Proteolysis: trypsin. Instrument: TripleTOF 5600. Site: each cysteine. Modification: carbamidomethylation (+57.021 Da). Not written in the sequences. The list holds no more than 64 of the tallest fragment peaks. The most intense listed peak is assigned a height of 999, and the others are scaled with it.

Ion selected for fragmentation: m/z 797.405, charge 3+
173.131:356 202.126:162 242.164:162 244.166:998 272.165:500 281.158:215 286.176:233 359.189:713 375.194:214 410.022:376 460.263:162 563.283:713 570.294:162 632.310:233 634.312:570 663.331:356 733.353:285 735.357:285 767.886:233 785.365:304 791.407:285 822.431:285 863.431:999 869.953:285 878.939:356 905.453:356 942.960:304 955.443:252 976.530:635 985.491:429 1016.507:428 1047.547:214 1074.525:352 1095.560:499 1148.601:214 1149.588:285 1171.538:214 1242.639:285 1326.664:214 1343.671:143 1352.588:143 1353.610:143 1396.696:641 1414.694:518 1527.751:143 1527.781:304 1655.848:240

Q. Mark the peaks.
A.
y2: 244.166
y3: 359.189
y5: 563.283
y6: 634.312
y7: 735.357
y8: 863.431
y9: 976.530
y10: 1047.547
y11: 1148.601
y20^2: 1095.560
b3: 272.165
b9: 985.491
b10: 1171.538
b11: 1242.639
b12: 1343.671
b13: 1414.694
b14: 1527.781
b15: 1655.848
b16^2: 878.939
b18^2: 942.960
b19^2: 1016.507
b12-NH3: 1326.664
b12-H2O^2: 663.331
b13-H2O: 1396.696
b16-H2O^2: 869.953
b17-H2O^2: 905.453
a2: 173.131
parent-H2O^3: 791.407
internal TAL: 286.176
y11 13C: 1149.588

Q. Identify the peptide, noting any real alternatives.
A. TVAVDLRDDWATALQTAGFDPK
Posterior probability: 0.99

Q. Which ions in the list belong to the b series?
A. b3, b9, b10, b11, b12, b13, b14, b15, b16, b18 and b19.

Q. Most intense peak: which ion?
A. m/z 863.431 corresponds to y8, i.e. the last 8 residues (QTAGFDPK), charge 1+.